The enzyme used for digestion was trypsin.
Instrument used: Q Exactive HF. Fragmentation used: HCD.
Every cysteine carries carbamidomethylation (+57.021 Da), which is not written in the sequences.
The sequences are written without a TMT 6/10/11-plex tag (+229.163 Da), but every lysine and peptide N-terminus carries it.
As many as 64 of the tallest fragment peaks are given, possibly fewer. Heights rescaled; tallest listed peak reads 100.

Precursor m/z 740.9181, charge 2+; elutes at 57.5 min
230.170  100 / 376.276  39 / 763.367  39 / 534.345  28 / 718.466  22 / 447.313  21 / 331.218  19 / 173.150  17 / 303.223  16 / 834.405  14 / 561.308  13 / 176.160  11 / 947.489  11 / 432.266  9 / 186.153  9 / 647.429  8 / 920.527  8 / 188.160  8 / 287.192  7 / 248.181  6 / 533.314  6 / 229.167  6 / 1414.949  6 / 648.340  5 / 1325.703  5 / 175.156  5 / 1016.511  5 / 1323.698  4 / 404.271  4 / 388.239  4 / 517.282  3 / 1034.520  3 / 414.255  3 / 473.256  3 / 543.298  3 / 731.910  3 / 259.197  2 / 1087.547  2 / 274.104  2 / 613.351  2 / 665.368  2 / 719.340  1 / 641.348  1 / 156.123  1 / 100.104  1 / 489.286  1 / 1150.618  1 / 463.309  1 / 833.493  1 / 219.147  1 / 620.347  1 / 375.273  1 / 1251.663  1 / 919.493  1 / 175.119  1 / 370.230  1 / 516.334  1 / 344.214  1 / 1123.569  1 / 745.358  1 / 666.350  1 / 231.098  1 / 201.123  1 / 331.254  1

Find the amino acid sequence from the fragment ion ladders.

Neutral precursor mass: 1479.822 Da, from m/z 740.9181 at charge 2+.

Reading the y ions from the C-terminus, with water plus a proton (19.018) as the start:
y1 376.276: +357.258 = K(+229.16)
y2 447.313: +71.037 = A
y3 534.345: +87.032 = S
y4 647.429: +113.084 = L/I
y5 718.466: +71.037 = A
y6 833.493: +115.027 = D
y7 920.527: +87.034 = S
y9 1150.618: +230.091 = a gap (could be E + T, or M + V, in either order)
Mass difference, last y ion to MH+: 330.21 = T with the terminal +229.16

We read the b series from the N-terminus, starting from a proton (1.007):
b1 331.218: +330.211 = T with the terminal +229.16
b2 432.266: +101.048 = T
b3 561.308: +129.042 = E
b4 648.340: +87.032 = S
b5 763.367: +115.027 = D
b6 834.405: +71.038 = A
b7 947.489: +113.084 = L/I
b8 1034.520: +87.031 = S
From the last b ion up to MH+ less water: 428.30 = a gap (could be A + K(+229.16), in either order)

TTESDALSAK is the matched peptide, and its calculated mass is 1479.819 Da. The masses do not tell L from I, so that choice is not read from the ladders.

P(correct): 0.99
Assignments:
201.123  internal-LS
230.170  intact tag
231.098  internal-TE
274.104  internal-SDA
303.223  a1
331.218  b1
376.276  y1
404.271  a2
414.255  b2-H2O
432.266  b2
447.313  y2
516.334  y3-H2O
533.314  a3
534.345  y3
543.298  b3-H2O
561.308  b3
620.347  a4
647.429  y4
648.340  b4
718.466  y5
731.910  p-H2O++
745.358  b5-H2O
763.367  b5
833.493  y6
834.405  b6
919.493  a7
920.527  y7
947.489  b7
1016.511  b8-H2O
1034.520  b8
1087.547  b9-H2O
1150.618  y9